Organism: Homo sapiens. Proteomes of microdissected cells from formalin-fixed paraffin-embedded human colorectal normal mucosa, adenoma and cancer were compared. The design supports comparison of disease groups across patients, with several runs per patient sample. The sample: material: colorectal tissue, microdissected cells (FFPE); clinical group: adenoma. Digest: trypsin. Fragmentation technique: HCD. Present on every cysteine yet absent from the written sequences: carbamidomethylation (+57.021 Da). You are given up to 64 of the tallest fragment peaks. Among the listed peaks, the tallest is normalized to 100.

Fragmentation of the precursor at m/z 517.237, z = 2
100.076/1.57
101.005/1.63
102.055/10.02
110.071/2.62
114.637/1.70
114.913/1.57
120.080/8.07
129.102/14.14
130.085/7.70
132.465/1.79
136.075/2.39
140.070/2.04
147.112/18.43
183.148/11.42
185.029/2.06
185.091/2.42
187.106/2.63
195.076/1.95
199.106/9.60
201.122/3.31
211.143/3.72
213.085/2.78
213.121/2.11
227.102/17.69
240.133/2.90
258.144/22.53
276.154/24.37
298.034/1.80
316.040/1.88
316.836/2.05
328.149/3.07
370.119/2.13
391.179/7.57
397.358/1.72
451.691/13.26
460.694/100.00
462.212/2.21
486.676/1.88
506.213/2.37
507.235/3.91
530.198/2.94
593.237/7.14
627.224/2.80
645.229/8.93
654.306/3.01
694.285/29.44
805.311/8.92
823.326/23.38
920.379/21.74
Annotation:
102.06,immonium E
129.10,y1-H2O
130.09,y1-NH3
147.11,y1
183.15,a2
199.11,int PQ(deam)-CO
211.14,b2
227.10,int PQ(deam)
258.14,y2-H2O
276.15,y2
328.15,int PQ(deam)T
391.18,y3
451.69,y8-H2O(2+)
460.69,y8(2+)
593.24,y5
645.23,int PQ(deam)TSDD
694.29,y6
805.31,y7-H2O
823.33,y7
920.38,y8
What it could be:
1) LPQ(deam)TSDDEK (0.99)
PTMs: deamidation on Q3
Formula: C42H68N10O20
Calculated mass: 1032.4611 Da
Backbone bonds with an ion: 7 of 8
Taxon: Homo sapiens
Precursor neutral mass: 1032.459 Da